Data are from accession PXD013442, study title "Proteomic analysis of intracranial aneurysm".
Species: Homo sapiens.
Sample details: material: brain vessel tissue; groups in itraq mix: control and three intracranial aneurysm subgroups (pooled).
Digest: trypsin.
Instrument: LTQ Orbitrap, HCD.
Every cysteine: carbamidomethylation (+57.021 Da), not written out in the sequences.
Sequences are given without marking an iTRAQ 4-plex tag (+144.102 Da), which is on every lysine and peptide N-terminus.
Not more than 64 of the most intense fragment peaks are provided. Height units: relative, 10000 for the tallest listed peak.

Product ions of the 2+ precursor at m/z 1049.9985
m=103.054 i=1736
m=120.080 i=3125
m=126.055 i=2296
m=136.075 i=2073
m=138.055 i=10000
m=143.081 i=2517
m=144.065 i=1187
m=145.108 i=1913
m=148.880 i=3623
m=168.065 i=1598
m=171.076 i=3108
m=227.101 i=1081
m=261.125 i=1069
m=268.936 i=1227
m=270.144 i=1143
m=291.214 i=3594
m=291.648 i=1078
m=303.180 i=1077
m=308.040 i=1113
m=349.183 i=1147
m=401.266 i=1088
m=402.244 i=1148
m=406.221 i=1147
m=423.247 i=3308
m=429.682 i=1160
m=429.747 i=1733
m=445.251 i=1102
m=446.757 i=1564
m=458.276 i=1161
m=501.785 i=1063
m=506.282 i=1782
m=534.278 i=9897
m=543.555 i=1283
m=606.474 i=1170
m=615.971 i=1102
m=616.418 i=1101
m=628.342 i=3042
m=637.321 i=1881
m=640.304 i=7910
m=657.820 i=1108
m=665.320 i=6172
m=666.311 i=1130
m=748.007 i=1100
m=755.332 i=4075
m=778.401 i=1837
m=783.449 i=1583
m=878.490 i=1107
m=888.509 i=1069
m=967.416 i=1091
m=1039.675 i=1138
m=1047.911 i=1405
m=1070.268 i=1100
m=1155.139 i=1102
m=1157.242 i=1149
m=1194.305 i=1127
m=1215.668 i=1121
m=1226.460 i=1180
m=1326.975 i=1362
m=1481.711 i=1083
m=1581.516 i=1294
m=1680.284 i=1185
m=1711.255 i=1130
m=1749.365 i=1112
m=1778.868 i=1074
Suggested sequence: FNQMLNQIPNDYQSSR
Confidence: high
Alternative assignments: nothing close
Molecular formula: C87[13C]3H139N26[15N]O29S; Monoisotopic mass: 2098.0024 Da; Matched intensity: 34%; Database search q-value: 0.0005; From protein: Collagen alpha-1(XII) chain (COL12A1, Q99715); Taxon: Homo sapiens
Fragment ions: 120.080 immonium F, 136.075 immonium Y, 145.108 cleaved tag, 349.183 y3, 406.221 b2, 506.282 a3, 534.278 b3, 637.321 a4, 640.304 y5, 665.320 b4, 755.332 y6, 778.401 b5